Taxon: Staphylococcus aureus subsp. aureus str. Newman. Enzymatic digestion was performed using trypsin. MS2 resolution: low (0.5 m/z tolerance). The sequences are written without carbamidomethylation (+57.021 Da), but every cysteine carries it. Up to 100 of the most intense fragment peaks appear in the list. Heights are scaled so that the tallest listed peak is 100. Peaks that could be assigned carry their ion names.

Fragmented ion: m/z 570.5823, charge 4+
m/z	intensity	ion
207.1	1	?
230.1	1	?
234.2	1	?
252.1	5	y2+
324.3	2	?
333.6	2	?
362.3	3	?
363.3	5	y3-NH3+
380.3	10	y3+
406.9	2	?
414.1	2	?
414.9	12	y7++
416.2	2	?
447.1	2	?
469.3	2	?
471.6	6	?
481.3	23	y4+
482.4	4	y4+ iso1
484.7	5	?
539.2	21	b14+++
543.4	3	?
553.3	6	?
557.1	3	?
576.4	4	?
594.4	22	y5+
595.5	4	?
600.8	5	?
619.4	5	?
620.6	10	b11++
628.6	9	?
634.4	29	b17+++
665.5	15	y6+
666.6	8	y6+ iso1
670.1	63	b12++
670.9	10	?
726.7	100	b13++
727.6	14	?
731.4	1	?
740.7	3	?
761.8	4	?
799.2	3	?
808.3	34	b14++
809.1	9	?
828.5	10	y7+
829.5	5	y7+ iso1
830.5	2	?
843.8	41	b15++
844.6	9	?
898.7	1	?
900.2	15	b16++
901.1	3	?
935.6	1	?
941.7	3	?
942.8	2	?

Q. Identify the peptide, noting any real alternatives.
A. K(+8)K(+8)LEPQDIAEAVLYALTQPK(+8) [near certain]